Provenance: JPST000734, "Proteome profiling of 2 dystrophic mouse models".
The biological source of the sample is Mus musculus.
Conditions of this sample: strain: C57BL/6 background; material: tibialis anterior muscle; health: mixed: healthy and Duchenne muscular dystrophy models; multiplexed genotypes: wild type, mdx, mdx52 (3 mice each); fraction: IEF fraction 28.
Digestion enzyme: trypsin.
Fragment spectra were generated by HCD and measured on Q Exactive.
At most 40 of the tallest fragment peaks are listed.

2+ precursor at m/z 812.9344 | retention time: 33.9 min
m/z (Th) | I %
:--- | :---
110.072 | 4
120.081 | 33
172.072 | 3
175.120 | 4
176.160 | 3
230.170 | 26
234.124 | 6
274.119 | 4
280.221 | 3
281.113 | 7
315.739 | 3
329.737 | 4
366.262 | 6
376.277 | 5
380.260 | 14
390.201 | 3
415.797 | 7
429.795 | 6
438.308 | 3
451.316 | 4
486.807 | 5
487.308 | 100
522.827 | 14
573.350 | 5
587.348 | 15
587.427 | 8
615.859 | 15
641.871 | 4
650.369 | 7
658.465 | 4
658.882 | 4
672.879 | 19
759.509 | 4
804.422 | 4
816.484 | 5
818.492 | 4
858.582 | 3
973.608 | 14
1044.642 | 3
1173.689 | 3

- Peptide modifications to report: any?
  Yes, modified as follows: a TMT 6/10/11-plex tag on the N-terminus and a TMT 6/10/11-plex tag on K1.

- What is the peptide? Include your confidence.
  [TMT6plex]-K[TMT6plex]ATVDAEGNFD
Chance of being right: 99%

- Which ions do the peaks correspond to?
  immonium F 120.081, internal-GN 172.072, tag ion 230.170, y2 281.113, b5²⁺ 487.308, b6²⁺ 522.827, b7²⁺ 587.348, b1 587.427, b8²⁺ 615.859, b2 658.465, b9²⁺ 672.879, b3 759.509, parent-NH3²⁺ 804.422, b4 858.582, b5 973.608, b6 1044.642, b7 1173.689

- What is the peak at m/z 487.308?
  m/z 487.308 is identified as b5²⁺, representing the first 5 residues (KATVD), charge 2+.

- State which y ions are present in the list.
  y2.

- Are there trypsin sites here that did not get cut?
  The peptide has 1, after K1.